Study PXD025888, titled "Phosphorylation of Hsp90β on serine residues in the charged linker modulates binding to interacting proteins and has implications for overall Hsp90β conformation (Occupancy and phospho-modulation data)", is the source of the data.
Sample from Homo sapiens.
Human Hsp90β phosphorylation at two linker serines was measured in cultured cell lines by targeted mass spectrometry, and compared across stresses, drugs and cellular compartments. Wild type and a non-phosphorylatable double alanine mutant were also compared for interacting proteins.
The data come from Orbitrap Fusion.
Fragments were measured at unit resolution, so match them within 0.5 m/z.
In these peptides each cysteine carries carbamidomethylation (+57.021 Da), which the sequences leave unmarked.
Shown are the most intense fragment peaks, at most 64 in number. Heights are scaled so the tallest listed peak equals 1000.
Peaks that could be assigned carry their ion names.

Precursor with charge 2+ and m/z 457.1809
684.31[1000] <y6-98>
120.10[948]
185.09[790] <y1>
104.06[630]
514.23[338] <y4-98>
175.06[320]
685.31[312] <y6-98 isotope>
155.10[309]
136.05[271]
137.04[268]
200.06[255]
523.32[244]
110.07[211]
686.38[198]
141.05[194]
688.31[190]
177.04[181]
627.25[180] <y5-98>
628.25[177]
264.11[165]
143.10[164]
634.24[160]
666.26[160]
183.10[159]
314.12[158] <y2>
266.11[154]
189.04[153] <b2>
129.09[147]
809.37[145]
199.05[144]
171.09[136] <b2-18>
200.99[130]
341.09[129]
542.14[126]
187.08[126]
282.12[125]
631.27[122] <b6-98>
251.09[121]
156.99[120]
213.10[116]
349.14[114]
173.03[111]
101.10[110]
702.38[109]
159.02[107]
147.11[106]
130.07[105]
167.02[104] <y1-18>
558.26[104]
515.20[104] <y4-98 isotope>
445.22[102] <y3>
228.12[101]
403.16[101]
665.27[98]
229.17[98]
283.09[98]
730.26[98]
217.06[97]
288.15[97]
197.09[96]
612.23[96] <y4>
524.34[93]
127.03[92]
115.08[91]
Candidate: MGLS[+79.9663]MER[+10.0083]
Estimated confidence: 0.99
Next best: none close
Mods: phosphorylation on S4 and a heavy SILAC label on R7; Molecular formula: C26[13C]6H59N6[15N]4O14PS2; Calculated monoisotopic mass: 912.3474 Da; Precursor error: -0.2 ppm; Bond coverage: 5 of 6; Taxon: Homo sapiens